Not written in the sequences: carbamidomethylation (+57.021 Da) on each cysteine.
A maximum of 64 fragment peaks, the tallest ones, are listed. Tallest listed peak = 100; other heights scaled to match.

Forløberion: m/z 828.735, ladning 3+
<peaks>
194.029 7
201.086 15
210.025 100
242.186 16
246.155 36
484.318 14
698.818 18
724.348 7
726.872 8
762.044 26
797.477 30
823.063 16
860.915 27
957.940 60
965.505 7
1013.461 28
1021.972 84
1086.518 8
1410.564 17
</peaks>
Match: AELKQTMDDVCRDHEPAVITR 0.90
PTMs: only the fixed ones
Cleavages seen: 5 of 20
Order not fixed by the main ion series: A1-E2, L3-K4, T6-D9, V10-R12, D13-R21
Interpreted peaks: 201.09 [b2] | 242.19 [internal-LK] | 724.35 [b12^2] | 726.87 [y12^2] | 762.04 [y19^3] | 823.06 [precursor-NH3^3] | 957.94 [y16^2] | 1013.46 [y17-NH3^2] | 1021.97 [y17^2]

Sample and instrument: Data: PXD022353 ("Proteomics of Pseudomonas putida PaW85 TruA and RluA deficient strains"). Sample source (organism): Pseudomonas putida KT2440. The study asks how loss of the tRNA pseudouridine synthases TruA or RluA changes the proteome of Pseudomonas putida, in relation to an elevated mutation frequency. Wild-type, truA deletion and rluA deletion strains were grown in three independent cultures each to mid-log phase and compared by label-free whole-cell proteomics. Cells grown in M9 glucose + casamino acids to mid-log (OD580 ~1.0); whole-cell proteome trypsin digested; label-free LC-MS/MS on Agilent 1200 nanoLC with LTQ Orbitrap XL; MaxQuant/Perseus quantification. Sample details: strain: PaW85 (KT2440 isogenic); material: whole cells; genotype: rluA deletion; medium: M9 glucose + casamino acids; time: mid-log phase. Proteolysis was carried out with trypsin. Instrument | LTQ Orbitrap XL.